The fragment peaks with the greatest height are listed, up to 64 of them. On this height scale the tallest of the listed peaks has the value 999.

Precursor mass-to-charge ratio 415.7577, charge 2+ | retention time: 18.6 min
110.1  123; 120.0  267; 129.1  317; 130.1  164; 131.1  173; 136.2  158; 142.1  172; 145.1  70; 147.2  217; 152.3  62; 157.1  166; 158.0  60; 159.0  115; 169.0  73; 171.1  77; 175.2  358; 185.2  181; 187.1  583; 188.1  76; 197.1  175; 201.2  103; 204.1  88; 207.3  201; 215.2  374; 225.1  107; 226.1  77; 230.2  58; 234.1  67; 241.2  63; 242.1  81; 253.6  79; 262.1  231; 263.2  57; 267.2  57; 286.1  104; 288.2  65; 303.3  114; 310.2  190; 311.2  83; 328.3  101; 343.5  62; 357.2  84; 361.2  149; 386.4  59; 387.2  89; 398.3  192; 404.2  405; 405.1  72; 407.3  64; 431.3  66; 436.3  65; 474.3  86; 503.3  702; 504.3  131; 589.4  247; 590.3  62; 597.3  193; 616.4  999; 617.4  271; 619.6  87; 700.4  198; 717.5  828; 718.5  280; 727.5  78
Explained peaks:
616.4,y5
717.5,y6
503.3,y4
187.1,a2
404.2,y3
215.2,b2
175.2,y1
718.5,y6 13C
617.4,y5 13C
310.2,b3-H2O
197.1,b2-H2O
157.1,y1-H2O
504.3,y4 13C
303.3,y2
328.3,b3
387.2,y3-NH3
405.1,y3 13C
Peptide: ITIVTQR (very high)
Modifications: none
Calculated mass: 829.5022 Da
Precursor mass error: -1.6 ppm
Backbone bonds with an ion: 6 of 6
Source protein: Titin (TTN, Q8WZ42)
Residues: 10312-10318
Protein's organism: Homo sapiens
Order taken from the database: none

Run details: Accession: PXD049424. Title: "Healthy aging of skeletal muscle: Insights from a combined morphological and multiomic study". The biological material was derived from Homo sapiens. Experimental condition: material: skeletal muscle biopsy; clinical group: healthy (no neuromuscular disorder); extract: whole tissue protein lysate, tryptic digest. The proteins had been digested by trypsin. Mass spectrometer: Orbitrap Fusion Lumos. Fragmentation method: HCD. Low-resolution MS/MS; allow 0.5 m/z on fragment masses.